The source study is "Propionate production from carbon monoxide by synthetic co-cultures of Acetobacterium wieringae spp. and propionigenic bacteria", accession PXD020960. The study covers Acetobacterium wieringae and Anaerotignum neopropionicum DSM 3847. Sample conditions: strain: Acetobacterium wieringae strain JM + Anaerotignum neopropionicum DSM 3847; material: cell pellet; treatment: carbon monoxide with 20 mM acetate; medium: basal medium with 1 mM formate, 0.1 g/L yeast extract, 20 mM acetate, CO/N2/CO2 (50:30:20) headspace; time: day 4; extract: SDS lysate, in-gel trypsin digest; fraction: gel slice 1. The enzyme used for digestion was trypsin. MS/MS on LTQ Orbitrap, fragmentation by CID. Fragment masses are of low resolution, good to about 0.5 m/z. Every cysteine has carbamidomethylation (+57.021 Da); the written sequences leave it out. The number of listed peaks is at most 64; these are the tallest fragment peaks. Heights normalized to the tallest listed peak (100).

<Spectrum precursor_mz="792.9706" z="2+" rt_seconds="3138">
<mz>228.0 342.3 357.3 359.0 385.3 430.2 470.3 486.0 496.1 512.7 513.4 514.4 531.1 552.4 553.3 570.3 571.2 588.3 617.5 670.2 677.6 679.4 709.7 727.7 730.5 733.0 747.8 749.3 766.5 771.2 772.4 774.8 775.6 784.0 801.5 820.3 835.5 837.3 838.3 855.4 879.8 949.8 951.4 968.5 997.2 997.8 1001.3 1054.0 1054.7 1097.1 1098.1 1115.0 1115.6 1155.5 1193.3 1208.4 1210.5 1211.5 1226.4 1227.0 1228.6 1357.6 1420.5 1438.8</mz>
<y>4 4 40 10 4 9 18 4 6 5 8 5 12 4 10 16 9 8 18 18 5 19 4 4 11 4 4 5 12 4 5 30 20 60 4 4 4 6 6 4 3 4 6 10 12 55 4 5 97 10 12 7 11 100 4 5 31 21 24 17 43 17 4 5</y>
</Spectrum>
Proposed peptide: LNMATGPVALFLPLK - probable
Calculated mass: 1583.9109 Da
Precursor mass error: +9.9 ppm
Matched intensity: 73%
Protein: Tm-1-like ATP-binding domain-containing protein (ACWI_08340, A0A1F2PK02)
Residues the ladder does not order: L1-N2, P7-V8, P13-L14
Fragment annotation: {"y(3) +PLK": 357.3, "y(4) +L": 470.3, "y(5) +F": 617.5, "y(6) +L": 730.5, "y(7) +A": 801.5, "y(9) +PV": 997.8, "y(10) +G": 1054.7, "y(11) +T": 1155.5, "y(12) +A": 1227.0, "y(13) +M": 1357.6, "y(13)++": 679.4, "b(2) +LN": 228.0, "b(3) +M": 359.0, "b(4) +A": 430.2, "b(5) +T": 531.1, "b(6) +G": 588.3, "b(9) +PVA": 855.4, "b(10) +L": 968.5, "b(11) +F": 1115.6, "b(12) +L": 1228.6, "b(14) +PL": 1438.8, "b(5)-H2O": 513.4, "b(6)-H2O": 570.3, "b(8)-H2O": 766.5, "b(9)-H2O": 837.3, "b(9)-NH3": 838.3, "b(10)-NH3": 951.4, "b(12)-H2O": 1210.5, "precursor-H2O++": 784.0, "b(12)-H2O 13C": 1211.5}